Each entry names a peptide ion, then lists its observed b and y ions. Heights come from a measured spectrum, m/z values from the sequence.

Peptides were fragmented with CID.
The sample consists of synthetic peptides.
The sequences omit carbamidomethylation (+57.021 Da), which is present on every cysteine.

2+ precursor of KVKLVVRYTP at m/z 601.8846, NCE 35
217.118	2	y2
228.171	5	b2
318.179	1	y5++
334.247	1	b6++
356.266	5	b3
380.182	1	y3
412.297	6	b7++
424.255	1	y7++
469.350	6	b4
488.303	29	y8++
493.829	4	b8++
536.283	14	y4
537.837	10	y9++
544.353	100	b9++
568.418	8	b5
635.351	19	y5
667.487	4	b6
734.420	34	y6
823.588	4	b7
847.504	37	y7
975.599	25	y8
986.651	3	b8
1074.667	12	y9
1087.699	8	b9

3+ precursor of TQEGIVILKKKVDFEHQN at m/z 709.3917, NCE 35
230.114	5	b2
261.119	1	y2
359.156	3	b3
395.162	1	y6++
398.178	3	y3
416.178	1	b4
444.696	1	y7++
508.743	4	y8++
527.221	2	y4
529.262	3	b5
555.848	1	b10++
572.791	2	y9++
619.895	4	b11++
628.330	7	b6
636.838	4	y10++
674.289	11	y5
693.380	5	y11++
726.943	4	b13++
741.414	3	b7
749.922	6	y12++
789.316	5	y6
799.457	20	y13++
800.477	8	b14++
854.498	2	b8
855.999	3	y14++
864.998	6	b15++
884.509	42	y15++
888.385	6	y7
933.528	23	b16++
949.031	100	y16++
982.593	1	b9
997.557	4	b17++
1016.480	4	y8
1110.688	2	b10
1144.575	2	y9
1238.783	1	b11
1272.670	1	y10
1337.851	1	b12
1385.754	1	y11
1498.838	1	y12

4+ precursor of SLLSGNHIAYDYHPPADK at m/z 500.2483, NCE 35
147.113	1	y1
167.092	1	y3++
201.123	100	b2
222.119	1	y6+++
262.140	1	y2
264.145	2	y5++
276.473	1	y7+++
314.207	30	b3
332.674	2	y6++
333.177	2	y3
355.185	1	b7++
369.170	1	y9+++
392.849	1	y10+++
401.239	11	b4
411.727	4	b8++
430.230	2	y4
430.544	1	y11+++
447.246	3	b9++
458.261	2	b5
471.719	2	y8++
514.244	7	y13+++
527.282	15	y5
553.251	6	y9++
572.304	1	b6
579.618	2	b16+++
586.291	25	b11++
588.770	16	y10++
617.960	4	b17+++
664.341	1	y6
667.822	2	b12++
709.363	1	b7
713.841	2	y12++
736.352	2	b13++
784.878	2	b14++
799.373	2	y14++
822.447	1	b8
827.405	2	y7
833.405	1	b15++
868.923	1	b16++
893.484	2	b9
899.431	1	y16++
926.437	1	b17++
942.432	1	y8
1105.495	1	y9
1334.638	1	b12

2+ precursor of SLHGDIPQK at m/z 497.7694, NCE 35
147.113	1	y1
198.106	1	b4++
201.123	1	b2
275.171	1	y2
312.161	1	b6++
338.182	9	b3
372.224	9	y3
395.204	1	b4
397.711	100	y7++
424.717	1	b8++
454.253	2	y8++
485.308	13	y4
510.231	7	b5
600.335	2	y5
623.315	8	b6
657.357	19	y6
720.367	1	b7
794.416	5	y7
848.426	3	b8
907.500	1	y8

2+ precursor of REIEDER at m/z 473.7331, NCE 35
175.119	9	y1
264.642	1	b4++
286.151	4	b2
304.162	83	y2
322.156	1	b5++
386.677	1	b6++
399.235	1	b3
419.188	3	y3
528.278	3	b4
548.231	1	y4
643.305	100	b5
661.315	2	y5
772.347	5	b6
790.358	2	y6

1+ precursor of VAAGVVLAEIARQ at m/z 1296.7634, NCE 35
374.215	1	y3
398.240	4	b5
487.299	15	y4
497.308	4	b6
610.392	5	b7
616.341	2	y5
681.429	6	b8
687.378	3	y6
800.462	4	y7
810.472	17	b9
899.531	4	y8
923.556	11	b10
994.593	5	b11
998.599	4	y9
1055.621	6	y10
1126.658	8	y11
1150.694	100	b12
1197.695	1	y12